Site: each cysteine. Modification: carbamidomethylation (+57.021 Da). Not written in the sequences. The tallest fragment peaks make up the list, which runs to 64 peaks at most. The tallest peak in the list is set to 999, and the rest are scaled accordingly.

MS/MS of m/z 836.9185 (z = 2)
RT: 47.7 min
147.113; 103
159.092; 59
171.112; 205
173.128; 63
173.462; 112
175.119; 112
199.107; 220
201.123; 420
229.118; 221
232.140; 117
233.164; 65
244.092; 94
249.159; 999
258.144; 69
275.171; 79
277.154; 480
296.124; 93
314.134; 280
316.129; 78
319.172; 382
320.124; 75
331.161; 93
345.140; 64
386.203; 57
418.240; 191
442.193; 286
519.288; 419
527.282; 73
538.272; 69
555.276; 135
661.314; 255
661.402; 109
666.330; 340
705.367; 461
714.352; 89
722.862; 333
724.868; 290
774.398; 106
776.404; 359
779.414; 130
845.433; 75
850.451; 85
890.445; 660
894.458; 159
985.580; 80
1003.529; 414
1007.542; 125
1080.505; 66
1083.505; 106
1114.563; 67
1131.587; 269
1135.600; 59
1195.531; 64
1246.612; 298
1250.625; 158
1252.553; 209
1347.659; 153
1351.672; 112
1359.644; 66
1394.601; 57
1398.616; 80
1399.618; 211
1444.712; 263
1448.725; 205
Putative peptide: VEPTDQLNAWTVSGR (confident)
Calculated monoisotopic mass: 1671.8216 Da
Error: +0.5 ppm
Intensity explained: 54%
Backbone bonds with an ion: 13 of 14
Interpreted peaks: 159.092 immonium W | 171.112 PT-CO internal | 175.119 y1 | 199.107 PT internal | 201.123 a2 | 229.118 b2 | 232.140 y2 | 244.092 DQ internal | 296.124 PTD-H2O internal | 314.134 PTD internal | 319.172 y3 | 345.140 TDQ internal | 418.240 y4 | 442.193 PTDQ internal | 519.288 y5 | 555.276 PTDQL internal | 705.367 y6 | 714.352 y13-NH3^2 | 722.862 y13^2 | 776.404 y7 | 890.445 y8 | 1003.529 y9 | 1114.563 y10-NH3 | 1131.587 y10 | 1246.612 y11 | 1347.659 y12 | 1444.712 y13

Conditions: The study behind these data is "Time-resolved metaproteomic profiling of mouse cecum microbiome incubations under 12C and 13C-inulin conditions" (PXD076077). Mouse cecal microbial communities were incubated anaerobically in diluted medium with inulin, either unlabeled or uniformly 13C-labeled, to trace substrate assimilation into proteins by proteomic stable isotope probing. Samples were taken over a 24-hour time course (0–24 h) with biological replicates and analysed by label-free metaproteomics. Cecal microbial cells incubated anaerobically at 37 °C in 10-fold diluted Gifu medium with 4 g/l inulin or U-13C-inulin; proteins trypsin-digested; label-free DDA LC-MS/MS on Orbitrap Fusion. enzyme=trypsin. Instrument used: Orbitrap Fusion. Fragmentation used: HCD.